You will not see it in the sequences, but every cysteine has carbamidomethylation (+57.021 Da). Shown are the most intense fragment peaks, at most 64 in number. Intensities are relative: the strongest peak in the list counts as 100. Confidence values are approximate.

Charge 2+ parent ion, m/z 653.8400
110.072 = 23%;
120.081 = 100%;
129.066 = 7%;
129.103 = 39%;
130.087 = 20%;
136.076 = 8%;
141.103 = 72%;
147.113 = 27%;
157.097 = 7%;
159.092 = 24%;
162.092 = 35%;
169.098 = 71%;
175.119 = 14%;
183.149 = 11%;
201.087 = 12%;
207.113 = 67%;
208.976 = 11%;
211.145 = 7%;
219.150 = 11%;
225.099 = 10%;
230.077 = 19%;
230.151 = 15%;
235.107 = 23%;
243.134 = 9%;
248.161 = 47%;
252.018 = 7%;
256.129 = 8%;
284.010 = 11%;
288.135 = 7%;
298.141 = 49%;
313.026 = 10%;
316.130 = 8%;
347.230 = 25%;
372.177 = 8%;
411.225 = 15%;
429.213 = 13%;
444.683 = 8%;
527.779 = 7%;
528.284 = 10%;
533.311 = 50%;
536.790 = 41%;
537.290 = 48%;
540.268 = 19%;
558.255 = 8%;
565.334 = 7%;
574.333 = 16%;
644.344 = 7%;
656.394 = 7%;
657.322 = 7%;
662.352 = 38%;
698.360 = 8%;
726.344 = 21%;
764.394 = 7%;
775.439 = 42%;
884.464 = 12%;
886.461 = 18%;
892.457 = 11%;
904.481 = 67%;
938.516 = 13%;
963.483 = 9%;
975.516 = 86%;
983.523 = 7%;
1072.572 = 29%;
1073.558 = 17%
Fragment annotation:
147.113: y1
248.161: y2
347.230: y3
533.311: y4
662.352: y5
775.439: y6
904.481: y7
975.516: y8
1072.572: y9
536.790: y9^2
235.107: b2
129.103: y1-H2O
130.087: y1-NH3
230.151: y2-H2O
644.344: y5-H2O
527.779: y9-H2O^2
207.113: a2
141.103: internal PA-CO
169.098: internal PA
201.087: internal AE
243.134: internal EL
256.129: internal SPA
288.135: internal EW-CO
298.141: internal PAE
316.130: internal EW
372.177: internal ELE
411.225: internal PAEL
429.213: internal LEW
528.284: internal LEWV
540.268: internal PAELE
558.255: internal ELEW
726.344: internal PAELEW
120.081: immonium F
159.092: immonium W
537.290: y9^2 isotope
Leading candidate: FSPAELEWVTK, very strong
PTMs: none
Elemental formula: C62H91N13O18
Calculated mass: 1305.6605 Da
Precursor mass error: +3.8 ppm
Explained intensity: 77%
Backbone bonds with an ion: 9 of 10
From protein: Neuralized-like protein 4 (NEURL4, Q96JN8)

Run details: The sample derives from Homo sapiens. Fragmentation by HCD.